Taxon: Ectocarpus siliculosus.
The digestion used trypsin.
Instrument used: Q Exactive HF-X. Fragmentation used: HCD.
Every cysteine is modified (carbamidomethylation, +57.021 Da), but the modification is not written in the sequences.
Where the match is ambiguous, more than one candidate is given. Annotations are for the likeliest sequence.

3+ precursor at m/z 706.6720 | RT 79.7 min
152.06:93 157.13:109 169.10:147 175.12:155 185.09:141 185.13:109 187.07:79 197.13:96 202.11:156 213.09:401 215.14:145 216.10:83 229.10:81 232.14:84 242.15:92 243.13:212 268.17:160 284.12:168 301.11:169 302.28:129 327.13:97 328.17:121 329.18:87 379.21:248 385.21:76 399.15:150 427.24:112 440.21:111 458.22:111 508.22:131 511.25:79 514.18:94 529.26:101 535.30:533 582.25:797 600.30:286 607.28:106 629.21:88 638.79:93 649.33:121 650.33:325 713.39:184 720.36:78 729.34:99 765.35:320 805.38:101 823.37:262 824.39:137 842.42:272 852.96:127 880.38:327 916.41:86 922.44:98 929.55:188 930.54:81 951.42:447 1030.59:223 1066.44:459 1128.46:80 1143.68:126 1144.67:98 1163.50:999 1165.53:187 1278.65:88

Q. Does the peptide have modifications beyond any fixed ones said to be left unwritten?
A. No, nothing to report.

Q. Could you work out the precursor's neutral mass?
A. 2116.994 Da = 3 × (m/z − 1.00728).

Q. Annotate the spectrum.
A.
y11 1163.50
y11++ 582.25
y5 535.30
y10 1066.44
y9 951.42
int. PD 213.09
y8 880.38
y6 650.33
y7 765.35
b7 600.30
b9 842.42
y3 379.21
int. IE 243.13
b8 713.39
int. PDA 284.12
y1 175.12
int. PDAD 399.15
int. IE-CO 215.14
int. PD-CO 185.09
int. AI-CO 157.13
int. AI 185.13
b6 529.26
int. PDADD 514.18
y12++ 638.79
int. GAL 242.15
int. PDADDD 629.21
int. SGAL 329.18
y2 232.14
int. SGA 216.10
b6-H2O 511.25
int. DA 187.07
b4 385.21

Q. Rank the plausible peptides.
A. AAIESGALELPDADDDGVFGR
Match confidence: 0.99
Next best: none close

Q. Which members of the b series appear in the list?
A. b4, b6, b7, b8 and b9.

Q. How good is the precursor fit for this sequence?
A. We calculate m/z 706.6710, so the error is +1.4 ppm.

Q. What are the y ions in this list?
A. y1, y2, y3, y5, y6, y7, y8, y9, y10, y11 and y12.